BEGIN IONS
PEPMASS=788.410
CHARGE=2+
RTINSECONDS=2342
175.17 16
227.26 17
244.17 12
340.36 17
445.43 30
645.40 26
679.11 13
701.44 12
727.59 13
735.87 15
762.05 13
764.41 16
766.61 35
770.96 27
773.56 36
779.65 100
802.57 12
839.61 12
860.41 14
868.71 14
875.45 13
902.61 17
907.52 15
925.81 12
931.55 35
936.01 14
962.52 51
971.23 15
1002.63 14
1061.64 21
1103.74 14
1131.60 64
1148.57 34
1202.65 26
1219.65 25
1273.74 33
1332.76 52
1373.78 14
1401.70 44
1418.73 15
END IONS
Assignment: SRLASVSTEAEAAQR
Match confidence: 99%
PTMs: none
Chemical formula: C63H110N22O25
Calculated monoisotopic mass: 1574.8012 Da
Matched intensity: 68%
Bond coverage: 13 of 14
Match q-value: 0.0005
Protein match: Microtubule-associated protein (MAP2, A0A6J0SJ26)
Location: 878-892
Matched peaks:
175.17: y1
227.26: b2-NH3
244.17: b2
340.36: b3-NH3
445.43: y4
645.40: y6
701.44: b7
779.65: precursor-H2O^2
802.57: b8
875.45: y8
931.55: b9
962.52: y9
1002.63: b10
1061.64: y10
1131.60: b11
1148.57: y11
1202.65: b12
1219.65: y12
1273.74: b13
1332.76: y13
1373.78: a14
1401.70: b14

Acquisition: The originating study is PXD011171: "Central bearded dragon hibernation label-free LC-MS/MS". Sample from Pogona vitticeps. The study profiles transcriptome and proteome changes across the hibernation season in a reptile, the central bearded dragon. Brain, heart and skeletal muscle were taken from three male animals per time point; proteomics compared late hibernation with 2 months post-arousal using label-free quantification. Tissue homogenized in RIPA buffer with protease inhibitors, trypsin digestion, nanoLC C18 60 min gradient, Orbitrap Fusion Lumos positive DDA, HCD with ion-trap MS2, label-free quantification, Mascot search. The proteins had been digested by trypsin. Instrument: Orbitrap Fusion Lumos. Fragments were measured at unit resolution, so match them within 0.5 m/z.